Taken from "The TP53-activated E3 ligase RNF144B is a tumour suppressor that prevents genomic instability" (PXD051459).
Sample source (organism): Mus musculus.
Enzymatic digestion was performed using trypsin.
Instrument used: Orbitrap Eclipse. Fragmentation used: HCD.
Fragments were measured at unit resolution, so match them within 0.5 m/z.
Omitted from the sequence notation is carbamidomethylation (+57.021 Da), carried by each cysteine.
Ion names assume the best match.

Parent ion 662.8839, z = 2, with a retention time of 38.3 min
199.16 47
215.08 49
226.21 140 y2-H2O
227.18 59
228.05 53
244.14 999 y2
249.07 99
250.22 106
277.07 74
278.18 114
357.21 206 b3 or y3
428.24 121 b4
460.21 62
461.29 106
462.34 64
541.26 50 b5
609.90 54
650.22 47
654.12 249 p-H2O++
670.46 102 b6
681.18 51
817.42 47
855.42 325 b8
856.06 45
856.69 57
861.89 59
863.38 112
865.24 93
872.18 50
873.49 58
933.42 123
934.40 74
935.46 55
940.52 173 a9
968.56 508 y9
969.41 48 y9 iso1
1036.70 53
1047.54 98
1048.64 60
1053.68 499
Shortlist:
1. RAEALEQGILPK (confidence 99%)
Mods: none
Formula: C58H101N17O18
Bond coverage: 6 of 11
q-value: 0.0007
Protein: Cyclin-dependent kinase 7 (Cdk7, Q03147)
Organism: Mus musculus
Stretches of unproven order: R1-E3, Q7-G8, P11-K12